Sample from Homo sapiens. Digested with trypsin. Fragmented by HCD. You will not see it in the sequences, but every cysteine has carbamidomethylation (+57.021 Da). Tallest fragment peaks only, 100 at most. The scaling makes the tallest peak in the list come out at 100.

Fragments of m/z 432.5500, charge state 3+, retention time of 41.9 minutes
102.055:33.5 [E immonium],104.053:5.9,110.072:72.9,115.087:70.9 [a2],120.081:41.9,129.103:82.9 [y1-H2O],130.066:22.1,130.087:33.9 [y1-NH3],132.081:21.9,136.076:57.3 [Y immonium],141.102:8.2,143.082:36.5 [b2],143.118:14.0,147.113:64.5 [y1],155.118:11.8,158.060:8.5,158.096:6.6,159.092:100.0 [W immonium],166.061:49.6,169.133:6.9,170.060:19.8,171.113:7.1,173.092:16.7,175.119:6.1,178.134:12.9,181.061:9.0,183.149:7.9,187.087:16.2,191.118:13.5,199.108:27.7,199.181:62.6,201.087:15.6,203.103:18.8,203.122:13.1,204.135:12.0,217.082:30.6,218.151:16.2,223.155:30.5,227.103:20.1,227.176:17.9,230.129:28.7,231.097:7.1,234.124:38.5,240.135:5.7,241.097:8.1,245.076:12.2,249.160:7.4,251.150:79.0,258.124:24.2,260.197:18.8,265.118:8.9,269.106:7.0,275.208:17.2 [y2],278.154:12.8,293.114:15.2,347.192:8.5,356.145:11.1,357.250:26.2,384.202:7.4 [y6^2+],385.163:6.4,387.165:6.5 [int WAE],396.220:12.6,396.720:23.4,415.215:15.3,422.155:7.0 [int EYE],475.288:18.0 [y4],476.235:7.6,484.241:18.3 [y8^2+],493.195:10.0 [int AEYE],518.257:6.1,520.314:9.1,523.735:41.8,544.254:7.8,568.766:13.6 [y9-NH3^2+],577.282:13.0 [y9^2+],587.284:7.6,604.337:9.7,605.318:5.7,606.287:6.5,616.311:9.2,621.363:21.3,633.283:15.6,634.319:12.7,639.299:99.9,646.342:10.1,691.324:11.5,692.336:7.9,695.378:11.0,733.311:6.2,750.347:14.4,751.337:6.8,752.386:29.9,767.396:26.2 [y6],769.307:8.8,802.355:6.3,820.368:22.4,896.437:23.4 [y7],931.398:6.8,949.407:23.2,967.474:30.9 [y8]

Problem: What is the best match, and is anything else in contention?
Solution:
#1 AAWAEYEAEKK (confident, 99%)